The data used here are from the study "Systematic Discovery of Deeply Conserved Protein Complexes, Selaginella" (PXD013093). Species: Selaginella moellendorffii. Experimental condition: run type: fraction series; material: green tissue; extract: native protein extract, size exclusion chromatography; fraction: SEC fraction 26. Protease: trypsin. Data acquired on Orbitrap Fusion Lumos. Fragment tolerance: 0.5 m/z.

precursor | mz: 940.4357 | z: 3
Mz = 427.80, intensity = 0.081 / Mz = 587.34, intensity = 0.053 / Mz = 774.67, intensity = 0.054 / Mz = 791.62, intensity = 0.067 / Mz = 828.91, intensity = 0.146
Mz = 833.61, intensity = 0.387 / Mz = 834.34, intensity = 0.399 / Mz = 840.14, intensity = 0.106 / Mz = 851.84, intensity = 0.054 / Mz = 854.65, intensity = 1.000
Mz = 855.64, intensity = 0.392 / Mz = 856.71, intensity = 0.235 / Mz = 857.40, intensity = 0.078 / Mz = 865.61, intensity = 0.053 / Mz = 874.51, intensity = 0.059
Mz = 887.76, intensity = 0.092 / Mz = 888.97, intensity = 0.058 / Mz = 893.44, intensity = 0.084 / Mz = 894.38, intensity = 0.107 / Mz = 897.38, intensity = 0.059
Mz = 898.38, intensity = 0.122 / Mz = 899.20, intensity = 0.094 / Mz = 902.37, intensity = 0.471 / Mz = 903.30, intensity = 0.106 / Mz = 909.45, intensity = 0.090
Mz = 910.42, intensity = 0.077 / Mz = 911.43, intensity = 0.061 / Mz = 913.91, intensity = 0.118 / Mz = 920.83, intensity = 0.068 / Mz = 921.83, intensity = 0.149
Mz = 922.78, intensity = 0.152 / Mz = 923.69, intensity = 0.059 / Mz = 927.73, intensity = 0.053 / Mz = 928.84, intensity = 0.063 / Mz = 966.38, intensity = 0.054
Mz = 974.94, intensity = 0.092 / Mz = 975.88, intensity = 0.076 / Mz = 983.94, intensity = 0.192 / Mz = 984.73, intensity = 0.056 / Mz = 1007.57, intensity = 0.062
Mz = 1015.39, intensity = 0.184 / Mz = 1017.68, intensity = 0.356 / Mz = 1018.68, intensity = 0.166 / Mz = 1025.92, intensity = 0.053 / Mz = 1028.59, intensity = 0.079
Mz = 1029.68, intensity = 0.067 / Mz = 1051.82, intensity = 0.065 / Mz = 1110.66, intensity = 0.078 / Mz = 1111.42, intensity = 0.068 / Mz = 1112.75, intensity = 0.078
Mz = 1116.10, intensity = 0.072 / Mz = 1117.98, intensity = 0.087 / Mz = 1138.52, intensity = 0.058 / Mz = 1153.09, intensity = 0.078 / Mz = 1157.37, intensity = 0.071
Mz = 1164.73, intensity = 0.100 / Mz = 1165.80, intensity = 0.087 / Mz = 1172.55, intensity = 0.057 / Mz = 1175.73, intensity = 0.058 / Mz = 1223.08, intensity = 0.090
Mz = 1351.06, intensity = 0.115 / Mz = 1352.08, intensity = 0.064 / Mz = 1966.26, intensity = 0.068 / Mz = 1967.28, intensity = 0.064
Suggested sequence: LYVTNSLFSSWDNQFYPGLASEGSH 0.90
Calculated mass: 2818.2875 Da
Mass error: -0.8 ppm
Explained intensity: 44%
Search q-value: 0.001
Termini: one end was not made by the enzyme
Marked peaks:
m/z 427.80: y9++
m/z 587.34: y6+
m/z 774.67: b7-NH3+
m/z 791.62: b7+
m/z 854.65: y9+ or y15++
m/z 898.38: y16++
m/z 902.37: b15++
m/z 921.83: b8-NH3+
m/z 974.94: b16-H2O++
m/z 983.94: b16++
m/z 1007.57: b9-H2O+
m/z 1015.39: y18++
m/z 1017.68: y10+
m/z 1018.68: y10+ 13C
m/z 1025.92: b9+
m/z 1051.82: b18-H2O++
m/z 1112.75: b10+
m/z 1164.73: y11+
m/z 1165.80: y11+ 13C
m/z 1966.26: b16+
m/z 1967.28: b16+ 13C